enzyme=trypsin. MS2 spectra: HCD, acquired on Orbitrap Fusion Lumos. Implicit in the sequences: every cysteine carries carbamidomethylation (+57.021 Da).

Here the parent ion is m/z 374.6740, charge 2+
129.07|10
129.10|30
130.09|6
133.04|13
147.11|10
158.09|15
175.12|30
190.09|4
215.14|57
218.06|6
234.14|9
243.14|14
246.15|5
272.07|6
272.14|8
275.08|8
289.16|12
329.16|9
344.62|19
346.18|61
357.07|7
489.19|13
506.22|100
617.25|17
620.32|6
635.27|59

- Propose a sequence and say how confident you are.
    LECGGGR: 99%

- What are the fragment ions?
  506.22 = y5, 346.18 = y4, 635.27 = y6, 215.14 = a2, 175.12 = y1, 617.25 = y6-H2O, 158.09 = y1-NH3, 243.14 = b2, 133.04 = imm(C(cam)), 489.19 = y5-NH3, 289.16 = y3, 329.16 = y4-NH3, 272.14 = y3-NH3, 275.08 = internal-CGG, 218.06 = internal-CG

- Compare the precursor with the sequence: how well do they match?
  +0.1 ppm, based on a calculated m/z of 374.6740.

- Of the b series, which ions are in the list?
  b2.

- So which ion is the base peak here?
  The peak at m/z 506.22 is assigned to y5, which represents the last 5 residues (CGGGR), charge 1+.

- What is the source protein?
  Aldehyde dehydrogenase 1A1 (Aldh1a1, P24549), residues 368 to 374 (other genes whose proteins hold it: 1).